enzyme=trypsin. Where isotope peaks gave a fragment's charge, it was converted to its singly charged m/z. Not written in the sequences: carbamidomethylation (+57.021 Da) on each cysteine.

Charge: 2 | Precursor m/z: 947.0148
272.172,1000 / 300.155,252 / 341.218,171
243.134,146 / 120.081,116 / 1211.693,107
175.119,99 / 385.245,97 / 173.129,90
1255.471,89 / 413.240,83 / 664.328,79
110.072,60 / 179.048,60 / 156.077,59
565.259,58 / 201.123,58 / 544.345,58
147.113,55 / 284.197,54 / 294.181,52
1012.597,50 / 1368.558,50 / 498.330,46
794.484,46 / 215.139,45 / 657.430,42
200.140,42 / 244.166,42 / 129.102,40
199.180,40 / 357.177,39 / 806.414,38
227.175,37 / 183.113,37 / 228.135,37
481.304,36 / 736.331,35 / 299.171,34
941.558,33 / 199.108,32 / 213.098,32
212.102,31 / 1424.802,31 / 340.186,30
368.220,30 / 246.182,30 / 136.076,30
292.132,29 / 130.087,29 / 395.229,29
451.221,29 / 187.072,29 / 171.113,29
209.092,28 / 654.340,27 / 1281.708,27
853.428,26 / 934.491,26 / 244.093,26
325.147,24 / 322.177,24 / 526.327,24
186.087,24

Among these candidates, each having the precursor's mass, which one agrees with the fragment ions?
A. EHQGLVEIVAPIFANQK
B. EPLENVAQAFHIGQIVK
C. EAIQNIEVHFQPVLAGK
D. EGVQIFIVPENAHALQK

The answer is B, EPLENVAQAFHIGQIVK. Series b and y, matched ions: 1 for A, 10 for B, 1 for C and 2 for D.

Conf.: very strong, 99%
Assignments:
| m/z | ion |
|---|---|
| 110.072 | imm(H) |
| 120.081 | imm(F) |
| 129.102 | y1-H2O |
| 130.087 | y1-NH3 |
| 147.113 | y1 |
| 199.108 | a2 |
| 209.092 | b2-H2O |
| 246.182 | y2 |
| 299.171 | int(VAQ) |
| 322.177 | b3-H2O |
| 340.186 | b3 |
| 341.218 | int(QIV) |
| 357.177 | int(LEN) |
| 451.221 | b4-H2O |
| 544.345 | y5 |
| 565.259 | b5-H2O |
| 657.430 | y6 |
| 664.328 | b6-H2O |
| 794.484 | y7 |
| 941.558 | y8 |
| 1012.597 | y9 |
| 1211.693 | y11 |
| 1424.802 | y13 |